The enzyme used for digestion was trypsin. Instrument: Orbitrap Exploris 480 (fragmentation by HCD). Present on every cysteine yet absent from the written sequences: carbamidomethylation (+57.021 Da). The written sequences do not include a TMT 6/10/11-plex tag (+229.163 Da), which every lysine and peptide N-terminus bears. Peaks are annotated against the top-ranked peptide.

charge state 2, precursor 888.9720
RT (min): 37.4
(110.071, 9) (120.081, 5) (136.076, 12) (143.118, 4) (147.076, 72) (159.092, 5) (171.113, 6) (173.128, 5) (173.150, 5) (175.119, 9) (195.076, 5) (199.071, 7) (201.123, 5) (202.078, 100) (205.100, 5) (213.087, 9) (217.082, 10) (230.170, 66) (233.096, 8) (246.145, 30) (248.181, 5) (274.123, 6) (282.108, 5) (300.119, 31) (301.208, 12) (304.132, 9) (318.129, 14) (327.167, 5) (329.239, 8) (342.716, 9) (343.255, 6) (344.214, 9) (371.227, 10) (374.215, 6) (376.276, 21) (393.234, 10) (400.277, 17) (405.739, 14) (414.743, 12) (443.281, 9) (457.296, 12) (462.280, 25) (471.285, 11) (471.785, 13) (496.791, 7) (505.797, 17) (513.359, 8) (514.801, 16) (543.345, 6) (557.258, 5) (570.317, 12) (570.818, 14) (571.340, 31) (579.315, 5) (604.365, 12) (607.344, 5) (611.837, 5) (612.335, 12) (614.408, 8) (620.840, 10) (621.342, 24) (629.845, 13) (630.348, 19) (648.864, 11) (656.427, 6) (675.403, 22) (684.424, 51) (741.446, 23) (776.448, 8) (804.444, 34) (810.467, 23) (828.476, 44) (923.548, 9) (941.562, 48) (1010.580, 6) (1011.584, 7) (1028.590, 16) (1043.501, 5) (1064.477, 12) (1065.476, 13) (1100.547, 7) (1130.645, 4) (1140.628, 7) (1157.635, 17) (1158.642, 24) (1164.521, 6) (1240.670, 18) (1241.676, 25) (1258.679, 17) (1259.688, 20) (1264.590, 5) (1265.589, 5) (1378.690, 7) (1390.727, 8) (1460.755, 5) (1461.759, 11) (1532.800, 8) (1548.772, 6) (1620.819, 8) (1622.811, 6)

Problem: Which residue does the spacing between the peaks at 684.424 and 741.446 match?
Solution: The residue mass of glycine (G) is 57.021, which matches the gap of 57.022.

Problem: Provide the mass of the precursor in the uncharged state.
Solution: That works out to 1775.929 Da: (m/z − 1.00728) × 2.

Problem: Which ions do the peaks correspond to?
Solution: 147.076 y1 +Q, 246.145 y2 +V, 329.239 b1 +V, 443.281 b2 +N, 571.340 b3 +Q, 684.424 b4 +I, 741.446 b5 +G, 828.476 b6 +S, 941.562 b7 +L, 1028.590 b8 +S, 1157.635 b9 +E, 1258.679 b10 +T, 1460.755 b12 +MA, 810.467 b6-H2O, 923.548 b7-H2O, 1010.580 b8-H2O, 1240.670 b10-H2O, 543.345 a3, 656.427 a4, 274.123 internal-MAA, 300.119 internal-SET-H2O, 304.132 internal-TMA, 318.129 internal-SET, 371.227 internal-IGSL, 230.170 tag ion, 1011.584 b8-H2O M+1, 1158.642 b9 M+1, 1241.676 b10-H2O M+1, 1259.688 b10 M+1

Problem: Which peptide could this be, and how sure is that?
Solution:
#1 VNQIGSLSETMAAVQ (confidence 99%)

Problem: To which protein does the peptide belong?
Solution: Enolase (eno, A0AAD0YXQ1, Chryseobacterium indologenes), residues 341 to 355; number of other genes with the same peptide: 1.

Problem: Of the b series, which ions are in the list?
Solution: b1, b2, b3, b4, b5, b6, b7, b8, b9, b10 and b12.